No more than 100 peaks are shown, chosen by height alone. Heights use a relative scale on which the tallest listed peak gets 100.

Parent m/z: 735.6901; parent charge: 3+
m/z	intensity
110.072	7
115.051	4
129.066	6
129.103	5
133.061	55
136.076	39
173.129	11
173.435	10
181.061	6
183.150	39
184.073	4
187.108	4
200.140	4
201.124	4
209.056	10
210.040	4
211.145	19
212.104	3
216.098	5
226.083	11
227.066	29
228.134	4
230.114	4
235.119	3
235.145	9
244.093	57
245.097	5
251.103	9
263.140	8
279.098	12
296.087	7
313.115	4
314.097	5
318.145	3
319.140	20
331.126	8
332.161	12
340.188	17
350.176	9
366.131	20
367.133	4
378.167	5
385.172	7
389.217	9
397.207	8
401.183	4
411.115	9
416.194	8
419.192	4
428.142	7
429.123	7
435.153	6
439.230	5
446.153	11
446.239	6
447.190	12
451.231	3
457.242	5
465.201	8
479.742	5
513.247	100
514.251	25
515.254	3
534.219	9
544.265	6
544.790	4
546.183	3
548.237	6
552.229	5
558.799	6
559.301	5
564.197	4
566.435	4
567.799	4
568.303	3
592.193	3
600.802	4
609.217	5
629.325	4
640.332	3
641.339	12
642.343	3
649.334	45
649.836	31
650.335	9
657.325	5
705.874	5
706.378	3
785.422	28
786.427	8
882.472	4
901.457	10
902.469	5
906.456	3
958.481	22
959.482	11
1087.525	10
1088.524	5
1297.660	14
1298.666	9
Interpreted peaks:
| m/z | ion |
|---|---|
| 319.140 | y2 |
| 416.194 | y3 |
| 513.247 | y4 |
| 641.339 | y5 |
| 901.457 | y7 |
| 451.231 | y7++ |
| 958.481 | y8 |
| 479.742 | y8++ |
| 1087.525 | y9 |
| 544.265 | y9++ |
| 600.802 | y10++ |
| 1297.660 | y11 |
| 649.334 | y11++ |
| 705.874 | y12++ |
| 244.093 | b2 |
| 331.126 | b3 |
| 446.153 | b4 |
| 609.217 | b5 |
| 640.332 | y11-H2O++ |
| 226.083 | b2-H2O |
| 227.066 | b2-NH3 |
| 313.115 | b3-H2O |
| 314.097 | b3-NH3 |
| 428.142 | b4-H2O |
| 429.123 | b4-NH3 |
| 592.193 | b5-NH3 |
| 216.098 | a2 |
| 173.129 | int SI-CO |
| 183.150 | int IP-CO |
| 187.108 | int VS |
| 201.124 | int SI |
| 211.145 | int IP |
| 235.119 | int PH |
| 235.145 | int YV-CO |
| 251.103 | int DY-CO |
| 263.140 | int YV |
| 279.098 | int DY |
| 318.145 | int GPY |
| 340.188 | int PIE |
| 366.131 | int SDY |
| 378.167 | int DYV |
| 389.217 | int PYK |
| 397.207 | int PIEG |
| 446.239 | int GPYK |
| 447.190 | int EGPY |
| 465.201 | int SDYV |
| 657.325 | int PIEGPY |
| 110.072 | immonium H |
| 136.076 | immonium Y |
| 245.097 | b2 M+1 |
| 367.133 | int SDY M+1 |
| 514.251 | y4 M+1 |
| 515.254 | y4 M+2 |
| 642.343 | y5 M+1 |
| 649.836 | y11++ M+1 |
| 650.335 | y11++ M+2 |
| 706.378 | y12++ M+1 |
| 959.482 | y8 M+1 |
| 1088.524 | y9 M+1 |
| 1298.666 | y11 M+1 |
Call: DQSDYVSIPIEGPYKPPHY
Certainty: 99%
Calculated mass: 2204.0426 Da
Bonds covered: 14 of 18
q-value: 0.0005
Measured neutral mass: 2204.048 Da

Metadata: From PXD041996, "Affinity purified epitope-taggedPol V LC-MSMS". Derived from Arabidopsis thaliana. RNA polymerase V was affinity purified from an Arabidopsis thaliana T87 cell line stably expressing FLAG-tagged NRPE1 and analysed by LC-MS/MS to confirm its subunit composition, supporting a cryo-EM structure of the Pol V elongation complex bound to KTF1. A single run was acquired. Anti-FLAG affinity purification of Pol V from T87 cells, anion exchange, filter-aided urea/IAA processing, trypsin digestion; C18 nanoLC 60 min gradient, Q Exactive data-dependent top 10 HCD. Sample conditions: strain: T87 cell line; material: cultured cells; genotype: stably expressing 3xFLAG-10xHis-NRPE1 and GFP; extract: anti-FLAG affinity purified Pol V complex; medium: JPL3 medium. The proteins underwent trypsin digestion. Instrument: Q Exactive, HCD.